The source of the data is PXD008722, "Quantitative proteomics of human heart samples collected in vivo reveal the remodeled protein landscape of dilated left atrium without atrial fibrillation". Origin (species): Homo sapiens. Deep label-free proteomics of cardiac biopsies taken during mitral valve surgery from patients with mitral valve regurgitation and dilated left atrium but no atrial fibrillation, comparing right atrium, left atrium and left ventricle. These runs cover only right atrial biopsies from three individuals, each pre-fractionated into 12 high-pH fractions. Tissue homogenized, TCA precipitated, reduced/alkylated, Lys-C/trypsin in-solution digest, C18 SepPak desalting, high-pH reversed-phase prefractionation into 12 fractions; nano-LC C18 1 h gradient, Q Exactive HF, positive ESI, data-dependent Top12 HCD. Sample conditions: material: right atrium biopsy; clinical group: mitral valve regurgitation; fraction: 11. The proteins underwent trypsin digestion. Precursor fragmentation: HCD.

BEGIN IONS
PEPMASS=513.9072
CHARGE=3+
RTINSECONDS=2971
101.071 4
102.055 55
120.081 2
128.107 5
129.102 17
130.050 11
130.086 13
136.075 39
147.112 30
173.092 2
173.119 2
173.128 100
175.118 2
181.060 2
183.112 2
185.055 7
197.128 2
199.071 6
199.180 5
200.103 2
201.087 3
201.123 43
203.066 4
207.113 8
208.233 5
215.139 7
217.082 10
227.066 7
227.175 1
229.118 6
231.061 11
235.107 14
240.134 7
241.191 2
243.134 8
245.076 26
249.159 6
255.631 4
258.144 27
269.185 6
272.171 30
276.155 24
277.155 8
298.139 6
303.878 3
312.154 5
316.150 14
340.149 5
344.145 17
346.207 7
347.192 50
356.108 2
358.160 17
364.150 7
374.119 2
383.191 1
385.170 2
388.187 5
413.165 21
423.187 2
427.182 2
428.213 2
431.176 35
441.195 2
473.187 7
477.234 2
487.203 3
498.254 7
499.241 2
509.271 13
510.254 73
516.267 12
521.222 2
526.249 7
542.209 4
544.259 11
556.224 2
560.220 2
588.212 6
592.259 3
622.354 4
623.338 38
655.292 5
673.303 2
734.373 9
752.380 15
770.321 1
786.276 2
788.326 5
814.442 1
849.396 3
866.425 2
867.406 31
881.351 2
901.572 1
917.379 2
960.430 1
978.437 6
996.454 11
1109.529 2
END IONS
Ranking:
1) SIDDLEDELYAQ[Deamidated]K (confidence 99%)
Modifications: deamidation on Q12
Molecular formula: C66H102N14O28
Theoretical neutral mass: 1538.6988 Da
Precursor mass error: +0.6 ppm
Intensity explained: 83%
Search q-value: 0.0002
Source protein: Tropomyosin alpha-1 chain (TPM1, P09493)
Taxon: Homo sapiens
Measured neutral mass: 1538.700 Da
Assignments: imm(E) (102.055), y1-H2O (129.102), y1-NH3 (130.086), imm(Y) (136.075), y1 (147.112), int AQ[Deamidated]-CO (173.092), a2 (173.128), b2-H2O (183.112), int AQ[Deamidated] (201.087), b2 (201.123), int DD-CO (203.066), int YA-CO (207.113), int LE-CO (215.139), int ED-CO (217.082), int ED-H2O (227.066), int ID (229.118), int DD (231.061), int YA (235.107), int LE (243.134), int ED (245.076), int LY-CO (249.159), y4++ (255.631), y2-H2O (258.144), y2 (276.155), int LY (277.155), b3-H2O (298.139), b3 (316.150), int DLE-H2O (340.149), int IDD (344.145), y3 (347.192), int EDE-H2O (356.108), int DLE (358.160), int YAQ[Deamidated] (364.150), int EDE (374.119), b4-H2O (413.165), b4 (431.176), int DDLE (473.187), int ELYA (477.234), int LEDE (487.203), y4 (510.254), a5 (516.267), int DELY (521.222), b5-H2O (526.249), b5 (544.259), y5 (623.338), b6-H2O (655.292), b6 (673.303), y6-H2O (734.373), y6 (752.380), b7-H2O (770.321), b7 (788.326), y7-H2O (849.396), y7 (867.406), b8 (917.379), y8-H2O (978.437), y8 (996.454), y9 (1109.529)